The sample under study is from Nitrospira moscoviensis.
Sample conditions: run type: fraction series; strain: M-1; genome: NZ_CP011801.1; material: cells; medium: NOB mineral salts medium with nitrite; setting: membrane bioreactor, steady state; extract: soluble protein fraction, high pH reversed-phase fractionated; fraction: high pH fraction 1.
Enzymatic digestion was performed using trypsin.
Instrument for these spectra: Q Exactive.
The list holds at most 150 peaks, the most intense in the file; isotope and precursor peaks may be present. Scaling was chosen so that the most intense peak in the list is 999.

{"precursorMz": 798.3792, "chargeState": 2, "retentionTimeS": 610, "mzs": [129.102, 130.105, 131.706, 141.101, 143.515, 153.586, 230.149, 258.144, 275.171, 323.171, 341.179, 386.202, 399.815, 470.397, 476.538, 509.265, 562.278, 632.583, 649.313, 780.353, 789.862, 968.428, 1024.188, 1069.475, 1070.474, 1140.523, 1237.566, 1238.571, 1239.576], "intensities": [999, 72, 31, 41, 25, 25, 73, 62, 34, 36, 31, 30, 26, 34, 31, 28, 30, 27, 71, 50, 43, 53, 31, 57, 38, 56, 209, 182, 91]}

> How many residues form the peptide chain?
Number of residues: 15.

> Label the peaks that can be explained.
129.102 -> y1-H2O, 1237.566 -> y12, 1238.571 -> y12 M+1, 1239.576 -> y12 M+2, 130.105 -> y1-H2O M+1, 649.313 -> y6, 258.144 -> y2-NH3, 1069.475 -> y10, 1140.523 -> y11, 968.428 -> y9, 780.353 -> y7, 789.862 -> precursor-NH3 2+, 1070.474 -> y10 M+1, 275.171 -> y2, 341.179 -> b3-H2O, 562.278 -> y5, 386.202 -> y3-H2O, 509.265 -> b5-H2O

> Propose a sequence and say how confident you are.
ETKPATSTMSGTEQK
Certainty: 99%